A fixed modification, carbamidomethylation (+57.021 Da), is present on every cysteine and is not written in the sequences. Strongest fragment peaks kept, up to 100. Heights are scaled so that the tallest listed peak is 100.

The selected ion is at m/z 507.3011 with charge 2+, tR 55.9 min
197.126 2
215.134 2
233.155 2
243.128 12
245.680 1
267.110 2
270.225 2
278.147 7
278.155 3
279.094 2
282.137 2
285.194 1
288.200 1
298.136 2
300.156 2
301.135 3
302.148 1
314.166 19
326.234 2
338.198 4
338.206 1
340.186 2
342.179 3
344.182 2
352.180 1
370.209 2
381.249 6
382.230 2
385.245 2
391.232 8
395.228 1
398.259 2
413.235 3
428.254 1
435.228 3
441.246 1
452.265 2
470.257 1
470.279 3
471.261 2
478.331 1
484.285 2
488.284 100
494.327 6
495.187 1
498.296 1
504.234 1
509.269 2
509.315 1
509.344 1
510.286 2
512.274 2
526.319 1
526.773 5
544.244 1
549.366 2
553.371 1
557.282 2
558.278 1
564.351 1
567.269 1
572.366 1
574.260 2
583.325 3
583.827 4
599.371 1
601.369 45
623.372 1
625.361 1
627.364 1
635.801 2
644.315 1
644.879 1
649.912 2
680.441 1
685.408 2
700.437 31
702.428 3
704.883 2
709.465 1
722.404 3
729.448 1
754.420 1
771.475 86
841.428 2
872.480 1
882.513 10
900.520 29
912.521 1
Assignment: LEAVLPLMK (prob. 0.99)
Modified residues: none | Elemental formula: C47H84N10O12S | Calculated monoisotopic mass: 1012.5991 Da | Mass error: -11.3 ppm | Backbone bonds with an ion: 7 of 8 | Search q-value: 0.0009 | Stretches of unproven order: M8-K9
Identified fragments: 215.134 [a2]; 243.128 [b2]; 278.155 [y2]; 314.166 [b3]; 342.179 [internal PLM]; 381.249 [internal AVLP]; 391.232 [y3]; 395.228 [b4-H2O]; 413.235 [b4]; 470.279 [y4-H2O]; 471.261 [y4-NH3]; 488.284 [y4]; 498.296 [prec-H2O^2+]; 526.319 [b5]; 601.369 [y5]; 623.372 [b6]; 700.437 [y6]; 771.475 [y7]; 882.513 [y8-H2O]; 900.520 [y8]

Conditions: The enzyme used for digestion was trypsin.